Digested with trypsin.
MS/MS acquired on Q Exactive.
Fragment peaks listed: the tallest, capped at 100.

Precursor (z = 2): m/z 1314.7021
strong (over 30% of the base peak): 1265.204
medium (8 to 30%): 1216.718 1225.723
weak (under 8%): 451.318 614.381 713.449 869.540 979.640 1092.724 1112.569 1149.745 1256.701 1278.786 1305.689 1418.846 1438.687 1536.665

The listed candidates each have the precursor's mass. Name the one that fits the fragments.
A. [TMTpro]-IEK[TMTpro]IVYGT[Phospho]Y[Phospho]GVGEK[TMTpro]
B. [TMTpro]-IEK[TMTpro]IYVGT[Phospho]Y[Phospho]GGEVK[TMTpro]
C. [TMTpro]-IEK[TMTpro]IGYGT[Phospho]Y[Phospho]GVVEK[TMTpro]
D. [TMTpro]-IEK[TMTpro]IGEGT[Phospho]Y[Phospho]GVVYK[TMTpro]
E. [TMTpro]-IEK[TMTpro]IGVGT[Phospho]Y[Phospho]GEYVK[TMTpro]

Best fit: D

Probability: 99%
Fragment ions: [(451.318, "y1"), (614.381, "y2"), (713.449, "y3"), (869.540, "y5"), (979.640, "b3"), (1092.724, "b4"), (1112.569, "y6"), (1149.745, "b5"), (1278.786, "b6"), (1305.689, "precursor-H2O^2"), (1418.846, "b8-H3PO4"), (1438.687, "y10-H3PO4"), (1536.665, "y10")]